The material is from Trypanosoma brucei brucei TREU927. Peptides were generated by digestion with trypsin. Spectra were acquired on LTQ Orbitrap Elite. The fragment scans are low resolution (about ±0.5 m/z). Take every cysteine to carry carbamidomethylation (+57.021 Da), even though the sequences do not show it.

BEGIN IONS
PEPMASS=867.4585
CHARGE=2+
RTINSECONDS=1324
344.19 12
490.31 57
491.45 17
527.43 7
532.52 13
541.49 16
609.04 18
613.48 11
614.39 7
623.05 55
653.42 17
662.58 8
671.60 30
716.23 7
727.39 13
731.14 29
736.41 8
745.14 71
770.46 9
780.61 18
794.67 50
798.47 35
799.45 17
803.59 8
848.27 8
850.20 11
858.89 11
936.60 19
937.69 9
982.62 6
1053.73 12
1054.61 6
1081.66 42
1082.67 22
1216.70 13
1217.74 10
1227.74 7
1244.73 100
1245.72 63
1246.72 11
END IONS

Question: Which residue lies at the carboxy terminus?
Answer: Lysine (K)

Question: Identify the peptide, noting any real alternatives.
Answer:
* RGVYHNAPSVYPFVK (prob. 0.99)

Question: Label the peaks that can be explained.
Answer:
  490.31 y4+
  653.42 y5+
  936.60 y8+
  613.48 b5+
  727.39 b6+
  798.47 b7+
  982.62 b9+
  1081.66 b10+
  541.49 b10++
  1244.73 b11+
  623.05 b11++
  671.60 b12++
  745.14 b13++
  794.67 b14++
  1227.74 b11-NH3+
  662.58 b12-H2O++
  770.46 a7+
  1216.70 a11+
  491.45 y4+ iso1
  799.45 b7+ iso1
  937.69 y8+ iso1
  1082.67 b10+ iso1
  1245.72 b11+ iso1

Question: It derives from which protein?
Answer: Uncharacterized protein (Tb11.01.1600, Q383U6), residues 10 to 24.

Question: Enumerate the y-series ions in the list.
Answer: y4, y5 and y8.

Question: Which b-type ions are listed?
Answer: b5, b6, b7, b9, b10, b11, b12, b13 and b14.